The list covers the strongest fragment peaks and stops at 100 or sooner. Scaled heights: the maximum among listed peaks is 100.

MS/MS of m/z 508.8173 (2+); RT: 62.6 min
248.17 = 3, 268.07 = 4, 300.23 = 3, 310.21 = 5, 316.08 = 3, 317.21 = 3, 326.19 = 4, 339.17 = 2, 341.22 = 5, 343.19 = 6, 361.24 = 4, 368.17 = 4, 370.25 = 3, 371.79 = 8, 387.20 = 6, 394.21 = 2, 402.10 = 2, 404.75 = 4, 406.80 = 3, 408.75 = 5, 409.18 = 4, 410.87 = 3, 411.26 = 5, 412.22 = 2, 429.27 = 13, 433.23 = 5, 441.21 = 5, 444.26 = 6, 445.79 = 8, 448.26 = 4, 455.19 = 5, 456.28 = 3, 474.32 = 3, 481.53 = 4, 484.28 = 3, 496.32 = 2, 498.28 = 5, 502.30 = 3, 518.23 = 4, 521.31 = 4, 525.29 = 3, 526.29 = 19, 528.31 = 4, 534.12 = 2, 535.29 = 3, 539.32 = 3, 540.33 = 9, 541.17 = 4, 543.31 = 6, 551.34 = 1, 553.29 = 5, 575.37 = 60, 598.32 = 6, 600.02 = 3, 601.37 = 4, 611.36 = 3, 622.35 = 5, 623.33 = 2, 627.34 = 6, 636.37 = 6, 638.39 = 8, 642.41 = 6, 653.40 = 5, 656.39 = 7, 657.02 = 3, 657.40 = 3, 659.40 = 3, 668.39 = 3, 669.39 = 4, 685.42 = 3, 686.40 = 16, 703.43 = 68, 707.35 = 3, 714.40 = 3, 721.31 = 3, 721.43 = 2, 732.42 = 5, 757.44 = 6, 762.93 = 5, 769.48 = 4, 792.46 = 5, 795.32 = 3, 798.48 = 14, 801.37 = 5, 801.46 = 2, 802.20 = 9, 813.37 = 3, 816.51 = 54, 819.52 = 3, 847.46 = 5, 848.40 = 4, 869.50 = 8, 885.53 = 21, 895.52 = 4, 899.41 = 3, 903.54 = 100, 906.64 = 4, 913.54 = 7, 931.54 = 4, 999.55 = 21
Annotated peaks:
361.24: y3
429.27: int(TLLT)
456.28: int(IQTL)
525.29: b5-H2O
543.31: b5
575.37: y5
638.39: b6-H2O
656.39: b6
685.42: y6-H2O
686.40: y6-NH3
703.43: y6
769.48: b7
816.51: y7
885.53: y8-H2O
903.54: y8
ID: LSIQTLLTK
Confidence: very high
Mods: none; Monoisotopic mass: 1015.6277 Da; Bonds covered: 7 of 8; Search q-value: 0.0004; Order not fixed by the main ion series: T8-K9

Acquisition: Peptides were produced with trypsin as the protease. Recorded on timsTOF Pro.